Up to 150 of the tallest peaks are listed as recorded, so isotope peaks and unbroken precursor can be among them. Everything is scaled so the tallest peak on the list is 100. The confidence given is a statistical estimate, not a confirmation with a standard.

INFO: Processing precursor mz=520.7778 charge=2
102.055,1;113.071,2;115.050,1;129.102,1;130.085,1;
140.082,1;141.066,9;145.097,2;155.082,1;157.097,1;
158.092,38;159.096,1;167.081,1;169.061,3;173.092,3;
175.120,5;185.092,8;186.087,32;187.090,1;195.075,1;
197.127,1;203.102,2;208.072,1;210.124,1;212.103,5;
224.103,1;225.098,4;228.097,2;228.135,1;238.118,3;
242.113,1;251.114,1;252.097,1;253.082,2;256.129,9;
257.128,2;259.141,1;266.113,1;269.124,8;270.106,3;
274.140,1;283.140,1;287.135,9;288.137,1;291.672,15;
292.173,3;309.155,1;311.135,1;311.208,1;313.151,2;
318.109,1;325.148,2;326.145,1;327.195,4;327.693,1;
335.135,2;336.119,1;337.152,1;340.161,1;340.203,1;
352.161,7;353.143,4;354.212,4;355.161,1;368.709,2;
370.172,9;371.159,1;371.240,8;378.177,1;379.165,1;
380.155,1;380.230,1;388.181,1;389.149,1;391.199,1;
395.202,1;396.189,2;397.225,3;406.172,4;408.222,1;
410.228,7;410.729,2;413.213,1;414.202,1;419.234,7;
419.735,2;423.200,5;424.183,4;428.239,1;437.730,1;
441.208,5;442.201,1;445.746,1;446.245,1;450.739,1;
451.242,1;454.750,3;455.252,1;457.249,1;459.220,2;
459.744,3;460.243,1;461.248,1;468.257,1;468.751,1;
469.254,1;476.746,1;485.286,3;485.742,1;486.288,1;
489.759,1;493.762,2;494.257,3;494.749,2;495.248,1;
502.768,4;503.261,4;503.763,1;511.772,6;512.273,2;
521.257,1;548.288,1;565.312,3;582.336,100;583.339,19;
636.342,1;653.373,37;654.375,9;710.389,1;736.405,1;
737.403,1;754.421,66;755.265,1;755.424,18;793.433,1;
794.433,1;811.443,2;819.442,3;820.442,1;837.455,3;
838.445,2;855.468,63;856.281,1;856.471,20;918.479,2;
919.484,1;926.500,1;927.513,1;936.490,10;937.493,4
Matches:
- NATTAPNPVR 99%
Molecular formula: C43H73N15O15
Measured neutral mass: 1039.541 Da
Residues the ladder does not order: P8-V9
Peak identities:
| m/z | ion |
|---|---|
| 175.120 | y1 |
| 371.240 | y3 |
| 485.286 | y4 |
| 582.336 | y5 |
| 291.672 | y5 2+ |
| 653.373 | y6 |
| 754.421 | y7 |
| 855.468 | y8 |
| 428.239 | y8 2+ |
| 926.500 | y9 |
| 186.087 | b2 |
| 287.135 | b3 |
| 388.181 | b4 |
| 459.220 | b5 |
| 354.212 | y3-NH3 |
| 468.257 | y4-NH3 |
| 565.312 | y5-NH3 |
| 636.342 | y6-NH3 |
| 736.405 | y7-H2O |
| 368.709 | y7-H2O 2+ |
| 837.455 | y8-H2O |
| 838.445 | y8-NH3 |
| 419.234 | y8-H2O 2+ |
| 454.750 | y9-H2O 2+ |
| 169.061 | b2-NH3 |
| 269.124 | b3-H2O |
| 270.106 | b3-NH3 |
| 370.172 | b4-H2O |
| 371.159 | b4-NH3 |
| 441.208 | b5-H2O |
| 158.092 | a2 |
| 259.141 | a3 |
| 511.772 | p-H2O 2+ |
| 145.097 | int. AT-CO |
| 155.082 | int. AT-H2O |
| 173.092 | int. AT |
| 185.092 | int. TT-H2O |
| 197.127 | int. PV |
| 203.102 | int. TT |
| 212.103 | int. PN |
| 256.129 | int. ATT-H2O |
| 274.140 | int. ATT |
| 283.140 | int. APN |
| 309.155 | int. PNP |
| 408.222 | int. PNPV |
| 159.096 | a2 M+1 |
| 187.090 | b2 M+1 |
| 288.137 | b3 M+1 |
| 292.173 | y5 2+ M+1 |
| 419.735 | y8-H2O 2+ M+1 |
| 455.252 | y9-H2O 2+ M+1 |
| 486.288 | y4 M+1 |
| 512.273 | p-H2O 2+ M+1 |
| 583.339 | y5 M+1 |
| 654.375 | y6 M+1 |
| 755.424 | y7 M+1 |
| 856.471 | y8 M+1 |

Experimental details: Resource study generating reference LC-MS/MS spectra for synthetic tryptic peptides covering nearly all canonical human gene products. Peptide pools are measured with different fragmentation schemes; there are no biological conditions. Sample details: run type: standard. The fragments were produced by HCD. Material: synthetic peptides.